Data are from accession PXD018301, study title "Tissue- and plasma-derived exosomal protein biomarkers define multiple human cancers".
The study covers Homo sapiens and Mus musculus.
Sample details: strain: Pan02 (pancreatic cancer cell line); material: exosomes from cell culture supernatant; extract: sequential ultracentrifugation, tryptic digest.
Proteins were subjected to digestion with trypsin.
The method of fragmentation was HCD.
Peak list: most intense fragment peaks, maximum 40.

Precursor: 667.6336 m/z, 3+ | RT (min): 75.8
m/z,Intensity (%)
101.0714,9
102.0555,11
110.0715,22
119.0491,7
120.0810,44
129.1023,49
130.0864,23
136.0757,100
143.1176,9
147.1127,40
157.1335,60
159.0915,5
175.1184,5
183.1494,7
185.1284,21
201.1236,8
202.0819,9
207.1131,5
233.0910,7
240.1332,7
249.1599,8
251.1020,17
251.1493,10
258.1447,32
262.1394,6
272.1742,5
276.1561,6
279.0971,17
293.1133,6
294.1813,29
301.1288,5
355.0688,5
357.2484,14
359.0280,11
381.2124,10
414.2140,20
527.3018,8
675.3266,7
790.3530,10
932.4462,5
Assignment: ALYDYEGQEH(cam)DELSFK
Conf.: 20%
Not ruled out: ALYDYEGQEHDE(cam)LSFK 10%; ALYDYEGQEHD(cam)ELSFK 10%; something unlisted 60%
These differ only in where the modification sits.
Fragment ions, taking the likeliest candidate:
ion	m/z
immonium Q	101.0714
immonium E	102.0555
immonium H	110.0715
immonium F	120.0810
y1-H2O	129.1023
y1-NH3	130.0864
immonium Y	136.0757
y1	147.1127
a2	157.1335
b2	185.1284
internal LS	201.1236
internal YD-CO	251.1020
internal YD	279.0971
internal YE	293.1133
y2	294.1813
y3	381.2124
y7	932.4462